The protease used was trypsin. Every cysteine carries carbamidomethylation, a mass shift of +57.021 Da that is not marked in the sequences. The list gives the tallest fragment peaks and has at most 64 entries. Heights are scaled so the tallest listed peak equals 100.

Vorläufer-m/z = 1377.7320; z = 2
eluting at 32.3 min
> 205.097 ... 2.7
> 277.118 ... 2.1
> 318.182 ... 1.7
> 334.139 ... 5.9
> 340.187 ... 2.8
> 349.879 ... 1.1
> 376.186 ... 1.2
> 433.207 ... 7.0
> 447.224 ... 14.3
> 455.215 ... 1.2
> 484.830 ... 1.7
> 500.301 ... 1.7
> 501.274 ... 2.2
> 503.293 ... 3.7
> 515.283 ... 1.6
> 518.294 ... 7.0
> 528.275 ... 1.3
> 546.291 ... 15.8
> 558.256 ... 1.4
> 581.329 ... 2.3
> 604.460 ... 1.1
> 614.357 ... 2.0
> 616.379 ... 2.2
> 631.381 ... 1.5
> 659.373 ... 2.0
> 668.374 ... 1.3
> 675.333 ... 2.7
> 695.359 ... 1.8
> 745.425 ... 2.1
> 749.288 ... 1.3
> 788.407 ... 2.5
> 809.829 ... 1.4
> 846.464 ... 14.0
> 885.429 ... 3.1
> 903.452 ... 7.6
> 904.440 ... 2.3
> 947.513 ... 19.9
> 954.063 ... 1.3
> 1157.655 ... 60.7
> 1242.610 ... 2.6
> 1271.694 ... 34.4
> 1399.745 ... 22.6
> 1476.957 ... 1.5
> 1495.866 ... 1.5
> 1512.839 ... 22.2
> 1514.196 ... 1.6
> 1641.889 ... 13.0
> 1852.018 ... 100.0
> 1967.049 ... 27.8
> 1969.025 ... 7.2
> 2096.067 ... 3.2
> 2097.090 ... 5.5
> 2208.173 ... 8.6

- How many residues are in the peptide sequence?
  It has 24 residues.

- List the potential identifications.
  {"LGFEVLEDPLELQNPITTELNTLR": 0.99}

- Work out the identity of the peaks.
  int(GF) 205.10, int(FE) 277.12, b3 318.18, int(GFE) 334.14, int(PLE) 340.19, int(FEV) 376.19, int(GFEV) 433.21, b4 447.22, int(LEDP) 455.22, y4 503.29, a5 518.29, b5-H2O 528.28, b5 546.29, int(PLELQ) 581.33, y5 616.38, a6 631.38, b6 659.37, y6 745.43, b7 788.41, y7 846.46, b8-H2O 885.43, b8 903.45, y8 947.51, y10 1157.66, b11 1242.61, y11 1271.69, y12 1399.75, y13 1512.84, y14 1641.89, y16 1852.02, y17 1967.05, y18 2096.07

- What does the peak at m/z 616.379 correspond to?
  Peak m/z 616.379 -> y5: the last 5 residues (LNTLR), charge 1+.

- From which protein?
  Phenylalanine--tRNA ligase beta subunit (pheT, P56145, Helicobacter pylori), residues 505 to 528.

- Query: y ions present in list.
  y4, y5, y6, y7, y8, y10, y11, y12, y13, y14, y16, y17 and y18.

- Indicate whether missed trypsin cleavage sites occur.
  Zero missed sites.